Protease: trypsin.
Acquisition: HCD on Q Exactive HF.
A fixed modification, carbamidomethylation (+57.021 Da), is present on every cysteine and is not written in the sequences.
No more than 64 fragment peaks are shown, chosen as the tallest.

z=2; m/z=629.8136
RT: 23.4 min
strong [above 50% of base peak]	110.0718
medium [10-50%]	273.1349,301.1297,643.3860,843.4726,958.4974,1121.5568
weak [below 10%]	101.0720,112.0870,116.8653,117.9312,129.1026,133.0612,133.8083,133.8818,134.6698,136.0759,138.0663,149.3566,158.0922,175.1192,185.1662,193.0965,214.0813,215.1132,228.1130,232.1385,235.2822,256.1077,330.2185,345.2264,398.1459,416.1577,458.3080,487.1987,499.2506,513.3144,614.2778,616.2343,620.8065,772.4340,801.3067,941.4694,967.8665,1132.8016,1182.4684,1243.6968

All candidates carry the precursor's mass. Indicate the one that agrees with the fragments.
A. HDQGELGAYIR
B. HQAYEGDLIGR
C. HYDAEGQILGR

Selected: C, HYDAEGQILGR.

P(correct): 99%
Interpreted peaks: 101.0720 [Q immonium], 110.0718 [H immonium], 112.0870 [R-NH3 immonium], 136.0759 [Y immonium], 158.0922 [y_1-NH3], 175.1192 [y_1], 215.1132 [y_2-NH3], 232.1385 [y_2], 273.1349 [a_2], 301.1297 [b_2], 345.2264 [y_3], 398.1459 [b_3-H2O], 416.1577 [b_3], 458.3080 [y_4], 487.1987 [b_4], 616.2343 [b_5], 620.8065 [parent-H2O²⁺], 643.3860 [y_6], 772.4340 [y_7], 801.3067 [b_7], 843.4726 [y_8], 941.4694 [y_9-NH3], 958.4974 [y_9], 1121.5568 [y_10]